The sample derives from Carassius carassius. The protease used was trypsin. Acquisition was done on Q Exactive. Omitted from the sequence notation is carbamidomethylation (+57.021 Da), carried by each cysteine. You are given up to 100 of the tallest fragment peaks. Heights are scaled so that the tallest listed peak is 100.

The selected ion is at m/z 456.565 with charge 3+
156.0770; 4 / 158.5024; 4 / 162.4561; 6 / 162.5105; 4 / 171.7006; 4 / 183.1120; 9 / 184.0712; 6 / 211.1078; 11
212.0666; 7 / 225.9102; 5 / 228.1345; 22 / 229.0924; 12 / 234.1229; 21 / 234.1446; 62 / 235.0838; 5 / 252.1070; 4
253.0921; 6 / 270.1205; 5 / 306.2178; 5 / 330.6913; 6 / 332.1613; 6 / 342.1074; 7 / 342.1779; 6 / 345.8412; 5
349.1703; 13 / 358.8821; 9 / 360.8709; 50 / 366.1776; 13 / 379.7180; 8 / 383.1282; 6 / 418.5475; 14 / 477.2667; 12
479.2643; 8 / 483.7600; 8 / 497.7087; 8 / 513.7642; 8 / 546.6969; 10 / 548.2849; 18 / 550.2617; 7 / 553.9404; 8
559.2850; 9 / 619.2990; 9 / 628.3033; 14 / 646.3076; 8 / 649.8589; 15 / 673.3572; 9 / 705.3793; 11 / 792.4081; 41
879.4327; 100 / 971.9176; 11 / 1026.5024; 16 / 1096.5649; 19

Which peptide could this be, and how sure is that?
1. INNFSSDIKDSK (high)

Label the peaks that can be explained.
ion	m/z
y8	879.4327
y2	234.1446
y7	792.4081
b2	228.1345
y9	1026.5024
y3	349.1703
y4	477.2667
internal-NN	229.0924
y6	705.3793
b2-NH3	211.1078
y11-NH3^2	619.2990
y9^2	513.7642
b3	342.1779

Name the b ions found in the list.
b2 and b3.

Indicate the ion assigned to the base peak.
Ion y8 is the peak at m/z 879.4327: the last 8 residues (SSDIKDSK), charge 1+.